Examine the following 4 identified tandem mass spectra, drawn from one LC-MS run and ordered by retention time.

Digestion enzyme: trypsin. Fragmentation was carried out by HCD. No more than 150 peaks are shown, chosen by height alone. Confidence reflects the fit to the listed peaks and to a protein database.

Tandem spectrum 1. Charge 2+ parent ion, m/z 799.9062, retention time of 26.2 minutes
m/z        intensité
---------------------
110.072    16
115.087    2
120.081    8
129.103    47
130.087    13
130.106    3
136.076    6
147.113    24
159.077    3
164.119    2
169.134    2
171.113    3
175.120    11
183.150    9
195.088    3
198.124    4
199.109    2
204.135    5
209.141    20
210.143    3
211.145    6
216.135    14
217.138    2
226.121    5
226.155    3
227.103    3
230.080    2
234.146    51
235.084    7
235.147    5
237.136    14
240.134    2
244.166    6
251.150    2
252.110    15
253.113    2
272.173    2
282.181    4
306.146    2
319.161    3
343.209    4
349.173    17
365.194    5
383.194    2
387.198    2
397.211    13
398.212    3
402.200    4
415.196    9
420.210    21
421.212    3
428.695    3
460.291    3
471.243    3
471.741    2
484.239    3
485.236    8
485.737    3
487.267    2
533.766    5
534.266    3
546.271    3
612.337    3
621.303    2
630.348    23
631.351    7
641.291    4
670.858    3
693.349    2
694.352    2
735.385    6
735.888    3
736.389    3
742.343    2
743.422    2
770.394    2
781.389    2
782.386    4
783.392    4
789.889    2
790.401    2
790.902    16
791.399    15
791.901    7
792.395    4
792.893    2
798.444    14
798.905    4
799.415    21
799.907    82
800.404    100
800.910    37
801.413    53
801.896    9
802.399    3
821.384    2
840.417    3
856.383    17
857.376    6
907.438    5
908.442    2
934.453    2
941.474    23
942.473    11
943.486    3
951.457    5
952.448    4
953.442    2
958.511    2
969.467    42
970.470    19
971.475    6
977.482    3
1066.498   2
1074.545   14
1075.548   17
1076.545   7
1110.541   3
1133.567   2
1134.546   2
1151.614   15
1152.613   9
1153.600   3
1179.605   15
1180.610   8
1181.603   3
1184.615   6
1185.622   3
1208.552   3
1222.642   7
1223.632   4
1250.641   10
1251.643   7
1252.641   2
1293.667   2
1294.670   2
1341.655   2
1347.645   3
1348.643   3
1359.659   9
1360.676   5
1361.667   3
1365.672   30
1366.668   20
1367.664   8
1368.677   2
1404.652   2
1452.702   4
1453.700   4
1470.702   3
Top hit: EERPETNLPIADSK (prob. 99%)
Modifications: none
Peaks accounted for: 147.113 is y1 +K, 234.146 is y2 +S, 349.173 is y3 +D, 420.210 is y4 +A, 630.348 is y6 +PI, 1184.615 is y11, 670.858 is y12²⁺ +R, 735.385 is y13²⁺ +E, 415.196 is b3 +EER, 641.291 is b5 +PE, 742.343 is b6 +T, 856.383 is b7 +N, 428.695 is b7²⁺, 969.467 is b8 +L, 485.236 is b8²⁺, 533.766 is b9²⁺ +P, 1179.605 is b10 +I, 1250.641 is b11 +A, 1365.672 is b12 +D, 1452.702 is b13 +S, 129.103 is y1-H2O, 130.087 is y1-NH3, 216.135 is y2-H2O, 402.200 is y4-H2O, 612.337 is y6-H2O, 951.457 is b8-H2O, 952.448 is b8-NH3, 1348.643 is b12-NH3, 387.198 is a3, 941.474 is a8, 1151.614 is a10, 1222.642 is a11, 790.902 is precursor-H2O²⁺, 799.907 is precursor²⁺, 183.150 is internal-LP-CO, 199.109 is internal-PE-CO, 211.145 is internal-LP, 227.103 is internal-PE, 282.181 is internal-PIA, 397.211 is internal-PIAD, 484.239 is internal-PIADS, 130.106 is y1-H2O M+1, 217.138 is y2-H2O M+1, 235.147 is y2 M+1, 398.212 is internal-PIAD M+1, 421.212 is y4 M+1, 485.737 is b8²⁺ M+1, 534.266 is b9²⁺ M+1, 631.351 is y6 M+1, 735.888 is y13²⁺ M+1, 736.389 is y13²⁺ M+2, 791.399 is precursor-H2O²⁺ M+1, 791.901 is precursor-H2O²⁺ M+2, 800.404 is precursor²⁺ M+1, 800.910 is precursor²⁺ M+2, 801.413 is precursor²⁺ M+3, 942.473 is a8 M+1, 970.470 is b8 M+1, 971.475 is b8 M+2, 1152.613 is a10 M+1, 1180.610 is b10 M+1, 1181.603 is b10 M+2, 1185.622 is y11 M+1, 1251.643 is b11 M+1, 1252.641 is b11 M+2, 1366.668 is b12 M+1, 1367.664 is b12 M+2, 1368.677 is b12 M+3, 1453.700 is b13 M+1

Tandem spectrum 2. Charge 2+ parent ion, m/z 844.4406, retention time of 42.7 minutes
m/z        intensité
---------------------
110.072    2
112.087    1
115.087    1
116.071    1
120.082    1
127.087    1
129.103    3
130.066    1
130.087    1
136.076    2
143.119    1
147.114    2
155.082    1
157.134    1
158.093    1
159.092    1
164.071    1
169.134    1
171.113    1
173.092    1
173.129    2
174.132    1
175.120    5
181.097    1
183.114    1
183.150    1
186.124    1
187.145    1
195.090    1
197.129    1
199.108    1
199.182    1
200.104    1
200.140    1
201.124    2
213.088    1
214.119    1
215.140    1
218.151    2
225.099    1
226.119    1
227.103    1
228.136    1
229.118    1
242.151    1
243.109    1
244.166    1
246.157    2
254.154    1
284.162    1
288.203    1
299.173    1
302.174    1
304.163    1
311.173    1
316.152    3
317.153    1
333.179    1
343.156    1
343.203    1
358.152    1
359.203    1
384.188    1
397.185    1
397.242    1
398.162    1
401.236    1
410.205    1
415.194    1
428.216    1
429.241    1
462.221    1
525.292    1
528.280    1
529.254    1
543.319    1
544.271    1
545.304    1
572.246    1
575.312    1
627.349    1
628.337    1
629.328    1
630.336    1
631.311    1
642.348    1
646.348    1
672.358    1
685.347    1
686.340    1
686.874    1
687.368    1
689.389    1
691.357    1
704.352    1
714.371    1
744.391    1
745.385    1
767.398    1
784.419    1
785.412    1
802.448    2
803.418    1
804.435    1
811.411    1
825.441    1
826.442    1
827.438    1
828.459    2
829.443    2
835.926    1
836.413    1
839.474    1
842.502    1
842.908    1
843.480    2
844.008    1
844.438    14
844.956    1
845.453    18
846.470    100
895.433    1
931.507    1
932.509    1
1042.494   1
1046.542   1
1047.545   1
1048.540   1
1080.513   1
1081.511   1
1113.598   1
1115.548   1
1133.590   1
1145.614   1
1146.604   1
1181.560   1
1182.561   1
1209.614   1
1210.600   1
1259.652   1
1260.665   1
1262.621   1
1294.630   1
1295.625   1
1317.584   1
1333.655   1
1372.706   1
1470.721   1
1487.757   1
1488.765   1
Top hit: SLDINVDKVELEDAK (prob. 90%)
Modifications: none
Peaks accounted for: 147.114 is y1 +K, 218.151 is y2 +A, 333.179 is y3 +D, 462.221 is y4 +E, 575.312 is y5 +L, 704.352 is y6 +E, 803.418 is y7 +V, 931.507 is y8 +K, 1046.542 is y9 +D, 1145.614 is y10 +V, 1259.652 is y11 +N, 630.336 is y11²⁺, 686.874 is y12²⁺ +I, 1487.757 is y13 +D, 744.391 is y13²⁺, 201.124 is b2 +SL, 316.152 is b3 +D, 429.241 is b4 +I, 642.348 is b6 +NV, 129.103 is y1-H2O, 130.087 is y1-NH3, 200.140 is y2-H2O, 686.340 is y6-H2O, 785.412 is y7-H2O, 183.114 is b2-H2O, 173.129 is a2, 835.926 is precursor-NH3²⁺, 174.132 is a2 M+1, 317.153 is b3 M+1, 932.509 is y8 M+1, 1047.545 is y9 M+1, 1048.540 is y9 M+2, 1260.665 is y11 M+1, 1488.765 is y13 M+1

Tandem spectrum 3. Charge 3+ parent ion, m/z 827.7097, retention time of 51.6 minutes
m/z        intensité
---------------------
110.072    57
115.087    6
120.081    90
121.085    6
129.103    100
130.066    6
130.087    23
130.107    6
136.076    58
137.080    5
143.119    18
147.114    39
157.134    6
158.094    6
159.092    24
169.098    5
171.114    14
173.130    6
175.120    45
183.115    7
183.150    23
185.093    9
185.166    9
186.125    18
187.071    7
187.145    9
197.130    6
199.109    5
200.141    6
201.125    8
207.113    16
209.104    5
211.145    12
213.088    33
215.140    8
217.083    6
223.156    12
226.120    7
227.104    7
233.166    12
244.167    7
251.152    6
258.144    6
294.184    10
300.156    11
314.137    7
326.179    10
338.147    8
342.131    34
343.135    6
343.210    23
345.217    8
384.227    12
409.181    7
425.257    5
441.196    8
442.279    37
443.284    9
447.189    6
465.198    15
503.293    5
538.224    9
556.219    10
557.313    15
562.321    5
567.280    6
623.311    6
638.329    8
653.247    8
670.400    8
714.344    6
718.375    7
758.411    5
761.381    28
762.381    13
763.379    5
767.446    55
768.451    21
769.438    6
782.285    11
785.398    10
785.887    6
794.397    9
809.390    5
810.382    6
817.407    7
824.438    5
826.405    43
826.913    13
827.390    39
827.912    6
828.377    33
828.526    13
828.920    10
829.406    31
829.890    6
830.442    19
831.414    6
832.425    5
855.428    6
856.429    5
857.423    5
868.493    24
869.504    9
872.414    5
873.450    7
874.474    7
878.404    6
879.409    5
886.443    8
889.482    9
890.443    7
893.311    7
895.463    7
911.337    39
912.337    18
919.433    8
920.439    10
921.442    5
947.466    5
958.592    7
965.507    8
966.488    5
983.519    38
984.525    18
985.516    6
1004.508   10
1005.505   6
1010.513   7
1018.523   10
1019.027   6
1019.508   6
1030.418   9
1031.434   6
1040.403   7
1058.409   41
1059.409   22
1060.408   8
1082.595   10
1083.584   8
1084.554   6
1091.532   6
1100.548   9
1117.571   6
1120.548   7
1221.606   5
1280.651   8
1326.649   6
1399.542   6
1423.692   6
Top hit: EAHAEDEEFPDEVDTPLDVPAR (prob. 99%)
Modifications: none
Peaks accounted for: 175.120 is y1 +R, 343.210 is y3 +PA, 442.279 is y4 +V, 557.313 is y5 +D, 670.400 is y6 +L, 767.446 is y7 +P, 384.227 is y7²⁺, 868.493 is y8 +T, 983.519 is y9 +D, 1082.595 is y10 +V, 1326.649 is y12 +DE, 1423.692 is y13 +P, 785.887 is y14²⁺ +F, 338.147 is b3 +EAH, 409.181 is b4 +A, 538.224 is b5 +E, 653.247 is b6 +D, 782.285 is b7 +E, 911.337 is b8 +E, 1058.409 is b9 +F, 1399.542 is b12 +PDE, 158.094 is y1-NH3, 326.179 is y3-NH3, 425.257 is y4-NH3, 965.507 is y9-H2O, 966.488 is y9-NH3, 893.311 is b8-H2O, 1040.403 is b9-H2O, 1030.418 is a9, 314.137 is internal-DTP, 342.131 is internal-PDE, 441.196 is internal-PDEV, 110.072 is imm(H), 120.081 is imm(F), 121.085 is imm(F) M+1, 343.135 is internal-PDE M+1, 443.284 is y4 M+1, 768.451 is y7 M+1, 869.504 is y8 M+1, 912.337 is b8 M+1, 984.525 is y9 M+1, 1059.409 is b9 M+1, 1060.408 is b9 M+2

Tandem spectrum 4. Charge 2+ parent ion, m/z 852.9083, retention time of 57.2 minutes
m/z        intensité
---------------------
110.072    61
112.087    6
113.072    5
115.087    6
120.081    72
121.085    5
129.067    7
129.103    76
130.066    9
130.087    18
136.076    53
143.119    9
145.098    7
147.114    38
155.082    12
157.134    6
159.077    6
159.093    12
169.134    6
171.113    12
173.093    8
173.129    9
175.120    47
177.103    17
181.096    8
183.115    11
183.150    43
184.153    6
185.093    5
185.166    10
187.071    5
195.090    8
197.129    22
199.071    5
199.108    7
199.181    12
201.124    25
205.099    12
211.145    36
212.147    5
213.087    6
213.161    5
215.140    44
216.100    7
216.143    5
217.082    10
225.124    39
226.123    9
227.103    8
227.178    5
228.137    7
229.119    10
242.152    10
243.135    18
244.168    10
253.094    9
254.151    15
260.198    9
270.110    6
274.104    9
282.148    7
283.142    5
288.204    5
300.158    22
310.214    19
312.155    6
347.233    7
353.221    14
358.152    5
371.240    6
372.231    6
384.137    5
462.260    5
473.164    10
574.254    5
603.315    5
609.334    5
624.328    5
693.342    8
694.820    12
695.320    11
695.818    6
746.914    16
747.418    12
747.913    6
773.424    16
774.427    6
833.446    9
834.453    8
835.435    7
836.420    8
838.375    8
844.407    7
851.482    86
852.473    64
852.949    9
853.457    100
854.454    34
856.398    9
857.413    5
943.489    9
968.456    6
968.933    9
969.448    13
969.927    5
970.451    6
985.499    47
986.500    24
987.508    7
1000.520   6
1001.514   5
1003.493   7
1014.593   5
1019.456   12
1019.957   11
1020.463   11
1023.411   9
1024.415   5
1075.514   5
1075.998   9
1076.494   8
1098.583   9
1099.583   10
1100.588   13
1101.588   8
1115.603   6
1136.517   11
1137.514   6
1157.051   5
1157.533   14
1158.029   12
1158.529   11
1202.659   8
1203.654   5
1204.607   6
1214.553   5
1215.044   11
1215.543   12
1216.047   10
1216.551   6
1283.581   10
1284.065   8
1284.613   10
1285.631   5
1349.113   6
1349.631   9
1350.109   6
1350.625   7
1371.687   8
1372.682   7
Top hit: GFESGELPDGLGEELR (prob. 90%)
Modifications: none
Peaks accounted for: 175.120 is y1 +R, 288.204 is y2 +L, 603.315 is y5 +GEE, 773.424 is y7 +GL, 985.499 is y9 +PD, 1098.583 is y10 +L, 1371.687 is y13 +SGE, 205.099 is b2 +GF, 177.103 is a2, 844.407 is precursor-NH3²⁺, 112.087 is imm(R-NH3), 120.081 is imm(F), 121.085 is imm(F) M+1, 774.427 is y7 M+1, 986.500 is y9 M+1, 987.508 is y9 M+2, 1099.583 is y10 M+1, 1100.588 is y10 M+2, 1101.588 is y10 M+3, 1372.682 is y13 M+1